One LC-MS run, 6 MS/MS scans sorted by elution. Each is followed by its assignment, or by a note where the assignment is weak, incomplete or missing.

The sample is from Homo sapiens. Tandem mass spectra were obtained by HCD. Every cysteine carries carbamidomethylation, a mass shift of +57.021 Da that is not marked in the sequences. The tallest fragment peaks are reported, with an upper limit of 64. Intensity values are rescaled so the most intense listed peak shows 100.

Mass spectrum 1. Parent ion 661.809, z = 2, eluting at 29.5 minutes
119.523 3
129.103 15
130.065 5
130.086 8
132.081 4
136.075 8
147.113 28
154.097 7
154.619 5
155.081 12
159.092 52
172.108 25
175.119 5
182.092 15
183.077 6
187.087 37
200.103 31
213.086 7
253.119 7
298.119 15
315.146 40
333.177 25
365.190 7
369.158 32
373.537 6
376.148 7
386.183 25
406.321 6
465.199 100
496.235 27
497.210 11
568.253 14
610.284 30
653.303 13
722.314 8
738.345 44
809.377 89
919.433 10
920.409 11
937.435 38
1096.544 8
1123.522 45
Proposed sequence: QAWQAQNYGEK (0.99)
Share of listed intensity explained: 72%
Identified fragments: 147.113 y1; 333.177 y3; 496.235 y4; 610.284 y5; 738.345 y6; 809.377 y7; 937.435 y8; 1123.522 y9; 200.103 b2; 386.183 b3; 129.103 y1-H2O; 130.086 y1-NH3; 919.433 y8-H2O; 920.409 y8-NH3; 182.092 b2-H2O; 183.077 b2-NH3; 369.158 b3-NH3; 497.210 b4-NH3; 568.253 b5-NH3; 172.108 a2; 653.303 precursor-NH3++; 315.146 internal-WQ; 136.075 imm. Y; 159.092 imm. W

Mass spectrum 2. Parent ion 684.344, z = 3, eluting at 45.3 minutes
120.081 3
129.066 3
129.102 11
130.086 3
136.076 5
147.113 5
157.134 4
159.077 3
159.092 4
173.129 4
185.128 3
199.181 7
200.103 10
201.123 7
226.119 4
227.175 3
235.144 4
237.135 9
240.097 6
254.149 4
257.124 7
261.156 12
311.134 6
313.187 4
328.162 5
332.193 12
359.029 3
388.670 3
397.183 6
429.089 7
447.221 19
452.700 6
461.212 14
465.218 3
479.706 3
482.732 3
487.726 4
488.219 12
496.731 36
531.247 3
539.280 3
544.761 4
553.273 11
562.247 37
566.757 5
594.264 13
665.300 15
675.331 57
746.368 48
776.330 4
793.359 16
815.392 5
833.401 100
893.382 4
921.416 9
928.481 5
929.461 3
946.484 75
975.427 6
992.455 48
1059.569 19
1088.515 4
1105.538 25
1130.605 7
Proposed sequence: VHNNEAQQAIISALDDANK (0.99)
Share of listed intensity explained: 91%
Identified fragments: 147.113 y1; 261.156 y2; 332.193 y3; 447.221 y4; 562.247 y5; 675.331 y6; 746.368 y7; 833.401 y8; 946.484 y9; 1059.569 y10; 1130.605 y11; 237.135 b2; 465.218 b4; 594.264 b5; 665.300 b6; 793.359 b7; 397.183 b7++; 921.416 b8; 461.212 b8++; 992.455 b9; 496.731 b9++; 1105.538 b10; 553.273 b10++; 129.102 y1-H2O; 130.086 y1-NH3; 815.392 y8-H2O; 928.481 y9-H2O; 929.461 y9-NH3; 776.330 b7-NH3; 388.670 b7-NH3++; 452.700 b8-NH3++; 975.427 b9-NH3; 487.726 b9-H2O++; 488.219 b9-NH3++; 1088.515 b10-NH3; 544.761 b10-NH3++; 157.134 internal-AI-CO; 159.077 internal-SA; 173.129 internal-IS-CO; 185.128 internal-AI; 199.181 internal-II-CO; 200.103 internal-AQ; 201.123 internal-IS; 227.175 internal-II; 257.124 internal-QQ; 313.187 internal-QAI; 328.162 internal-AQQ

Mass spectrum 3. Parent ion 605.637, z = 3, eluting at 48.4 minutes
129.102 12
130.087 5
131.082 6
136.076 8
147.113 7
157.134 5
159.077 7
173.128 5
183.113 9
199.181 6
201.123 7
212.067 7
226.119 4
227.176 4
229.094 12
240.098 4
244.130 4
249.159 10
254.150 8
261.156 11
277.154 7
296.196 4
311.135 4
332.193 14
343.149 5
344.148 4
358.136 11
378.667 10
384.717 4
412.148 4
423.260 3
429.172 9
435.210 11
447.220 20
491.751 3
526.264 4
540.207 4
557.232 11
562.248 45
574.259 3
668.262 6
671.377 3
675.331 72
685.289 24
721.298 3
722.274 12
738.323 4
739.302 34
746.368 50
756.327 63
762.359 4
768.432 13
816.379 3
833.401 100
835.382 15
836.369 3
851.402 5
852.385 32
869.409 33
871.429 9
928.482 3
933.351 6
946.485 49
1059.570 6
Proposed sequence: NNEAQQAIISALDDANK (0.99)
Share of listed intensity explained: 81%
Identified fragments: 147.113 y1; 261.156 y2; 131.082 y2++; 332.193 y3; 447.220 y4; 562.248 y5; 675.331 y6; 746.368 y7; 833.401 y8; 946.485 y9; 1059.570 y10; 229.094 b2; 358.136 b3; 429.172 b4; 557.232 b5; 685.289 b6; 756.327 b7; 869.409 b8; 129.102 y1-H2O; 130.087 y1-NH3; 244.130 y2-NH3; 816.379 y8-NH3; 928.482 y9-H2O; 212.067 b2-NH3; 412.148 b4-NH3; 540.207 b5-NH3; 668.262 b6-NH3; 738.323 b7-H2O; 739.302 b7-NH3; 851.402 b8-H2O; 852.385 b8-NH3; 159.077 internal-SA; 173.128 internal-IS-CO; 183.113 internal-IS-H2O; 199.181 internal-II-CO; 201.123 internal-IS; 227.176 internal-II; 344.148 internal-LDD

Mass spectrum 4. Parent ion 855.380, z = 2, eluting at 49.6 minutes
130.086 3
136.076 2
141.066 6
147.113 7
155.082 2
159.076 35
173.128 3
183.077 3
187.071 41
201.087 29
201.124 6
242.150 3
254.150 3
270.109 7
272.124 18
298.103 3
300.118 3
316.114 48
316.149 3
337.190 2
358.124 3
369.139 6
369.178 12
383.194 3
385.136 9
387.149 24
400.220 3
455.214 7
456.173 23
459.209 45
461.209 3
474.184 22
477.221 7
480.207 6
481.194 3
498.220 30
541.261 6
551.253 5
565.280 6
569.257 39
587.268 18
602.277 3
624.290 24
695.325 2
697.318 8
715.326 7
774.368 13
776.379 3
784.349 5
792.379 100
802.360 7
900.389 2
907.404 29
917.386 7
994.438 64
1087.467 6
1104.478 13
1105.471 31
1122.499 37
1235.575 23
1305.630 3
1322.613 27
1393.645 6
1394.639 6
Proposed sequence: DAEASLQSDPAFCKGI as its M+1 isotope (0.90)
Share of listed intensity explained: 35%
Identified fragments: 187.071 b2; 316.114 b3; 387.149 b4; 474.184 b5; 587.268 b6; 715.326 b7; 802.360 b8; 917.386 b9; 298.103 b3-H2O; 369.139 b4-H2O; 456.173 b5-H2O; 569.257 b6-H2O; 697.318 b7-H2O; 784.349 b8-H2O; 159.076 a2; 774.368 a8; 272.124 internal-AEA; 300.118 internal-SDP; 400.220 internal-ASLQ

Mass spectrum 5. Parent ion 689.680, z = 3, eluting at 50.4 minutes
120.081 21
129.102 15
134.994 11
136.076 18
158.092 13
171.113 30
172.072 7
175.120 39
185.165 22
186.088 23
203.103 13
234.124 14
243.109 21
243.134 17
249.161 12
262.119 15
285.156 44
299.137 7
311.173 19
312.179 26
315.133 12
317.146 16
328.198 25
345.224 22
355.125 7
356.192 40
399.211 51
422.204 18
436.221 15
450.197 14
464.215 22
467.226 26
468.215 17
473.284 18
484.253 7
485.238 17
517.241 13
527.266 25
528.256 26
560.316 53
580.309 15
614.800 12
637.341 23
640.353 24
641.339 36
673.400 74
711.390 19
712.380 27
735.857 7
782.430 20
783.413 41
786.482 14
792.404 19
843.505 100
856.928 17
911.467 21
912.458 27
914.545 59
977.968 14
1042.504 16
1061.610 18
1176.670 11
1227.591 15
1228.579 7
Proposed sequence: IGNAQIELGQ[+0.9840]MEAALQSHR (0.90); or IGNAQIELGQMEAALQ[+0.9840]SHR (0.05)
Share of listed intensity explained: 35%
Identified fragments (first sequence): 175.120 y1; 312.179 y2; 399.211 y3; 527.266 y4; 640.353 y5; 711.390 y6; 782.430 y7; 911.467 y8; 1042.504 y9; 1228.579 y11; 614.800 y11++; 735.857 y13++; 792.404 y14++; 171.113 b2; 285.156 b3; 356.192 b4; 484.253 b5; 158.092 y1-NH3; 467.226 b5-NH3; 580.309 b6-NH3; 328.198 a4; 243.109 internal-GNA

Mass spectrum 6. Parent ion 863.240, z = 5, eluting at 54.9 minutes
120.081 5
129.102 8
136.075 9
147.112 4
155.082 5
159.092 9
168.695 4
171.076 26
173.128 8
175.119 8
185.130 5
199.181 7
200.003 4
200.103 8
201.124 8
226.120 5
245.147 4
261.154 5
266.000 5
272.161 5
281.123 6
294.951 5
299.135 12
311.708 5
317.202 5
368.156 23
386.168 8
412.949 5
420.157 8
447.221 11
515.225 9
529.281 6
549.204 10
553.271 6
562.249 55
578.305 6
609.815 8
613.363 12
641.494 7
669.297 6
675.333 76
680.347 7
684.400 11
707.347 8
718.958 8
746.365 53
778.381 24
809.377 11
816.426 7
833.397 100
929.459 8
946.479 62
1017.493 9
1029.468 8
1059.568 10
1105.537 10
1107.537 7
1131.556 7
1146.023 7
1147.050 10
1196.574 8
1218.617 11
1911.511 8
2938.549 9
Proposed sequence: [+43.0058]-RDFESAVNNFEKALERAKLVHNNEAQQAIISALDDANK (0.60); or none of these (0.40)
Identified fragments: 147.112 y1; 261.154 y2; 447.221 y4; 562.249 y5; 675.333 y6; 746.365 y7; 833.397 y8; 946.479 y9; 1059.568 y10; 129.102 y1-H2O; 929.459 y9-NH3; 1017.493 y19-NH3++; 173.128 internal-IS-CO; 200.103 internal-AQ; 201.124 internal-IS; 272.161 internal-ISA; 120.081 imm. F